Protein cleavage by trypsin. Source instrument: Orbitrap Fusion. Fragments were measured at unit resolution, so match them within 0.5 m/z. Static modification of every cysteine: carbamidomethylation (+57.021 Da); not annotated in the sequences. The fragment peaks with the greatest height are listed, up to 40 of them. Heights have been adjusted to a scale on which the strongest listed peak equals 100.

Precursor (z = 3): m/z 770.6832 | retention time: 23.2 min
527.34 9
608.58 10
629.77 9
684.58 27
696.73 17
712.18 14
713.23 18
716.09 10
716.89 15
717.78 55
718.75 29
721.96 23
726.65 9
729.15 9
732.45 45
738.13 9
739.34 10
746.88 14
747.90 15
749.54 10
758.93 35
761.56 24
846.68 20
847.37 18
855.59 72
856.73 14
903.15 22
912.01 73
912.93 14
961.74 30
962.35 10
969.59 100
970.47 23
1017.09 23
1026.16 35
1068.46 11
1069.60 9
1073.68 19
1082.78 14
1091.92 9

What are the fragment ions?
  1068.46 y9
  696.73 y12^2
  746.88 y13^2
  855.59 y15^2
  912.01 y16^2
  608.58 y16^3
  969.59 y17^2
  732.45 y20^3
  961.74 b18^2
  1082.78 b20^2
  1073.68 b20-H2O^2
  684.58 y18^3 or b19^3
  1017.09 b19-H2O^2 or y18-H2O^2
  1026.16 y18^2 or b19^2

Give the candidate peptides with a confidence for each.
DGSIDICGTDHAPHSDEDKLK
Confidence in the match: firm, 99%

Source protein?
Dihydroorotase (PTZ04_17430, A0ABT5UW21), residues 263 to 283; the same sequence is also encoded elsewhere (other genes: 2).

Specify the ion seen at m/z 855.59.
The peak at m/z 855.59 is the ion y15^2, which here means the last 15 residues (CGTDHAPHSDEDKLK), charge 2+.

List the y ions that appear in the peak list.
y9, y12, y13, y15, y16, y17 and y20.

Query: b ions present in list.
b18 and b20.